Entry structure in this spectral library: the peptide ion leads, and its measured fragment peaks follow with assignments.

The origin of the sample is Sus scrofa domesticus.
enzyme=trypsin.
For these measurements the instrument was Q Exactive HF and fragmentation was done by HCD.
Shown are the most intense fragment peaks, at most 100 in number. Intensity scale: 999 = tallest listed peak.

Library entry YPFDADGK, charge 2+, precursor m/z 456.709
[101.071, 82]
[102.055, 63]
[110.071, 371]
[120.081, 323] (immonium F)
[127.087, 76]
[129.066, 66]
[129.102, 304] (y(1)-18)
[130.087, 90] (y(1)-17)
[133.042, 75]
[136.076, 999] (immonium Y)
[145.703, 51]
[147.113, 124] (y(1))
[155.081, 672]
[158.092, 60]
[169.061, 59]
[169.098, 90]
[171.149, 202]
[175.119, 142]
[183.112, 124]
[186.087, 154]
[186.124, 77] (y(2)-18)
[187.107, 73] (y(2)-17)
[199.107, 57]
[199.145, 52]
[201.123, 54]
[204.134, 278] (y(2))
[208.109, 77]
[212.102, 63]
[213.087, 74]
[215.106, 97]
[226.156, 121]
[228.135, 149]
[236.104, 65]
[240.135, 319]
[253.165, 65]
[254.149, 682]
[255.145, 155]
[257.125, 128]
[258.143, 106]
[266.153, 65]
[275.170, 118]
[283.144, 485]
[284.124, 120]
[289.674, 86]
[297.119, 55]
[301.457, 109]
[311.170, 363]
[319.160, 323] (y(3))
[325.187, 182]
[337.188, 84]
[365.186, 61]
[371.168, 101]
[382.212, 134]
[390.197, 89] (y(4))
[399.236, 73]
[428.262, 218]
[439.228, 147]
[469.241, 87]
[487.252, 492]
[505.779, 60]
[506.284, 267]
[549.473, 66]
[602.278, 161]
[668.016, 54]
[724.409, 99]
[749.343, 59] (y(7))
Posterior probability: 0.95

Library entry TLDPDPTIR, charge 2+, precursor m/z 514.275
[101.071, 89]
[110.072, 163]
[120.081, 457]
[129.102, 460]
[130.050, 142]
[136.076, 204]
[143.118, 161]
[147.077, 126]
[147.113, 66]
[157.134, 66]
[171.113, 53]
[175.119, 143] (y(1))
[185.092, 68] (internal DP-28)
[185.128, 51]
[186.124, 83]
[187.144, 874] (a(2))
[189.449, 39]
[191.118, 300]
[197.130, 52] (b(2)-18)
[198.087, 50]
[203.121, 57]
[204.134, 72]
[213.088, 87] (internal DP)
[214.045, 54]
[214.067, 79]
[215.139, 217] (b(2))
[219.113, 89]
[226.156, 71]
[229.119, 42] (internal LD)
[231.116, 52]
[233.165, 82]
[243.656, 41] (y(4)(2+))
[244.166, 336]
[245.129, 59]
[267.110, 74]
[267.158, 42]
[287.170, 47]
[294.142, 41]
[301.471, 89]
[317.219, 62]
[330.165, 58] (b(3))
[349.695, 90] (y(6)(2+))
[370.218, 35]
[401.975, 63]
[442.277, 53]
[486.304, 999] (y(4))
[486.386, 44]
[545.326, 47]
[584.313, 59]
[598.356, 51]
[672.334, 59]
[683.325, 55]
[697.428, 45]
[698.383, 412] (y(6))
[795.397, 43] (y(7)-18)
[796.410, 101]
[813.411, 132] (y(7))
[871.772, 41]
[900.511, 46]
Posterior probability: 0.90

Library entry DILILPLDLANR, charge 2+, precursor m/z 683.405
[120.080, 540]
[136.075, 167]
[164.107, 121]
[175.118, 232] (y(1))
[199.181, 147]
[201.123, 358] (a(2))
[229.118, 873] (b(2))
[267.150, 237]
[301.445, 237]
[342.201, 741] (b(3))
[402.637, 239]
[455.292, 168] (b(4))
[471.048, 168]
[473.282, 244] (y(4))
[478.639, 244]
[485.632, 208]
[505.309, 238]
[511.644, 155]
[546.272, 188]
[635.356, 291]
[676.751, 264]
[677.088, 205]
[708.890, 405]
[790.427, 743]
[798.443, 999] (y(7))
[799.457, 149]
[847.931, 374]
[882.933, 151]
[891.457, 791]
[911.524, 535] (y(8))
[966.402, 172]
[968.498, 259]
[1024.614, 172] (y(9))
Posterior probability: 0.90

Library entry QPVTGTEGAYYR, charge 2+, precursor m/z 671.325
[129.103, 598]
[136.076, 230] (immonium Y)
[139.969, 216]
[159.629, 190]
[175.118, 259] (y(1))
[180.113, 253]
[181.639, 218]
[201.125, 197] (internal VT)
[208.108, 411] (b(2)-18)
[301.453, 693]
[402.892, 255]
[402.944, 259]
[629.308, 449] (y(5))
[662.321, 999] (prec-18(2+))
[859.384, 237] (y(7))
[916.412, 767] (y(8))
[1017.468, 406] (y(9))
[1050.424, 234]
[1116.522, 489] (y(10))
[1145.537, 231]
Posterior probability: 0.99